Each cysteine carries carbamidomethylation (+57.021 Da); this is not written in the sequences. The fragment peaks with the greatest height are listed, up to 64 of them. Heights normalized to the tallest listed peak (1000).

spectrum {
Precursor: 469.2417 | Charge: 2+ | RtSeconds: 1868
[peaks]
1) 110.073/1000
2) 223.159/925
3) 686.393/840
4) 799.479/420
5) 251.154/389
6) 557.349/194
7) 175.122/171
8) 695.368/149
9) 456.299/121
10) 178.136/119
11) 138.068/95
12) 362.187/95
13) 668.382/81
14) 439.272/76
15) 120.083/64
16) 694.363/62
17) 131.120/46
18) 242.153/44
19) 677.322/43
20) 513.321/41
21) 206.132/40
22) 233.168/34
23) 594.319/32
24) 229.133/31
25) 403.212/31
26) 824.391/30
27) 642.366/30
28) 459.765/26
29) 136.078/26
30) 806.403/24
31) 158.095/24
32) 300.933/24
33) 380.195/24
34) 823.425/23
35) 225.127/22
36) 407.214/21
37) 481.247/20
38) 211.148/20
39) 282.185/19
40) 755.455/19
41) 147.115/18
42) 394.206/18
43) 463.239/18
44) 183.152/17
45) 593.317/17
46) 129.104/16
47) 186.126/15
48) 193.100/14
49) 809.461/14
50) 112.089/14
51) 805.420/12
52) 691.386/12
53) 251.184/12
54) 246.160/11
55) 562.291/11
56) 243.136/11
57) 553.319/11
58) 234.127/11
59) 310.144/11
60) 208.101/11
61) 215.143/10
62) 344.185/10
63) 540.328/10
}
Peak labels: 120.08 (imm F), 147.12 (y1), 233.17 (a2), 562.29 (y5), 677.32 (y6), 824.39 (y7)
Interpretation: LFDQESAK, probability 0.90
Monoisotopic mass: 936.4553 Da
Explained intensity: 3%
Backbone bonds with an ion: 4 of 7
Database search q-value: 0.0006
Neutral mass: 936.469 Da

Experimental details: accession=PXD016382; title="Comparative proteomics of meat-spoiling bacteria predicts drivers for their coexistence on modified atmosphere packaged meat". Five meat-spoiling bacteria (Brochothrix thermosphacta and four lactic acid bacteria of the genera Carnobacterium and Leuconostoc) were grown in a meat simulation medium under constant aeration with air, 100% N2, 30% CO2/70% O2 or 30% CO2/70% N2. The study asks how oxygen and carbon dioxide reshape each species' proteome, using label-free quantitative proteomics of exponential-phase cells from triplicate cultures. Experimental condition: material: bacterial cells; medium: meat simulation medium; time: exponential growth phase. Digestion was done with trypsin. Instrument used: Q Exactive HF-X. Fragmentation used: HCD.